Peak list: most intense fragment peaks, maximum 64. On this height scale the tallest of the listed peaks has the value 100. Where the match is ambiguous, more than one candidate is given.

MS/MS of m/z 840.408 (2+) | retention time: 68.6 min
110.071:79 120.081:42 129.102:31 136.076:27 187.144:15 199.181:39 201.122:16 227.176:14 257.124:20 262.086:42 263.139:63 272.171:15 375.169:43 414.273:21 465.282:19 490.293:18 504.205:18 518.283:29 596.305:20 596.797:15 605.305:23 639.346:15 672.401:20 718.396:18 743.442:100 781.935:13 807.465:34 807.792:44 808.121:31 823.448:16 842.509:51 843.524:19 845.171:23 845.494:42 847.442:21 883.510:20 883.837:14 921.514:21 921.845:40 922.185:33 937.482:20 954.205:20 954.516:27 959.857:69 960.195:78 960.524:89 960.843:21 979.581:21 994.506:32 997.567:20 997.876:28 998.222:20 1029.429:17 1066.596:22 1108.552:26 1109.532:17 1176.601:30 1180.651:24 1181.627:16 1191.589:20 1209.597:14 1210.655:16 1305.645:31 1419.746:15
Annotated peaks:
- y4, 518.283
- y6, 718.396
- y7, 847.442
- y8, 960.524
- y10, 1176.601
- y11, 1305.645
- b2, 262.086
- b3, 375.169
Candidates, best first:
* M[+15.9949]NLESEIESLKEEL - confident
Molecular formula: C70H118N16O29S; Calculated monoisotopic mass: 1678.7971 Da; Cleavages seen: 7 of 13; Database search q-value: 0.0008; Observed mass: 1678.801 Da

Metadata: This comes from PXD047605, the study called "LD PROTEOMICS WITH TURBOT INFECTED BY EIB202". Species: Scophthalmus maximus. Sample details: material: liver lipid droplets; time: 48 hours post-injection; treatment: PBS injection (control). The protease here was trypsin. Spectra were acquired by HCD fragmentation; the instrument was Q Exactive HF.